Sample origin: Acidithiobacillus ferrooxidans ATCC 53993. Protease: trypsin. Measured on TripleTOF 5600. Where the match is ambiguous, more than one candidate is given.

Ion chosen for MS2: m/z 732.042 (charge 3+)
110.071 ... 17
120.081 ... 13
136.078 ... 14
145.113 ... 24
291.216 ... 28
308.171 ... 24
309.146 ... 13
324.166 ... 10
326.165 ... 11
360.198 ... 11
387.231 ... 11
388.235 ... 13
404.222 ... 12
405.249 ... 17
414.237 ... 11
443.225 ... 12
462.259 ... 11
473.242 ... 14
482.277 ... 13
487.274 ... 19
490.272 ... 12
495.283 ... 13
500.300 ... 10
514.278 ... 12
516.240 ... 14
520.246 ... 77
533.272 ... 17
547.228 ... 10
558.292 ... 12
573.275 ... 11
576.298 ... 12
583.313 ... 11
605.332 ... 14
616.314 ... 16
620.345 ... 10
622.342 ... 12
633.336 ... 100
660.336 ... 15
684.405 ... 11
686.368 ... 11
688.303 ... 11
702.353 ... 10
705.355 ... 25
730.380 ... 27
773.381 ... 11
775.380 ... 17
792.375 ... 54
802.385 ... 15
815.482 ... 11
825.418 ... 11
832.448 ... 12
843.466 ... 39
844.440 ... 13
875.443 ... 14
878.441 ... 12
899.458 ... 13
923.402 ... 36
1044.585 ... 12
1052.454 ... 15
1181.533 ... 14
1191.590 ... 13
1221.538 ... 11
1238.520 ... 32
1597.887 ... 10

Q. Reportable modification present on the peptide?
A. Yes. The peptide carries the following: an iTRAQ 4-plex tag on the N-terminus.

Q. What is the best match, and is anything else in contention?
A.
  (+144.10)-YPDIPLLGEEMSATEQTR	probable, 90%

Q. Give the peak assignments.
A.
imm Y 136.078
b1 308.171
y5-NH3++ 309.146
y3 404.222
y4-NH3 516.240
b3 520.246
y4 533.272
a4 605.332
y5-H2O 616.314
b4 633.336
y6 705.355
b5 730.380
y7 792.375
b6 843.466
y8 923.402
y9 1052.454
y11 1238.520

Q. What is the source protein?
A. Inositol monophosphatase family protein (DN052_12480, A0A2W1KEY1), residues 59 to 76.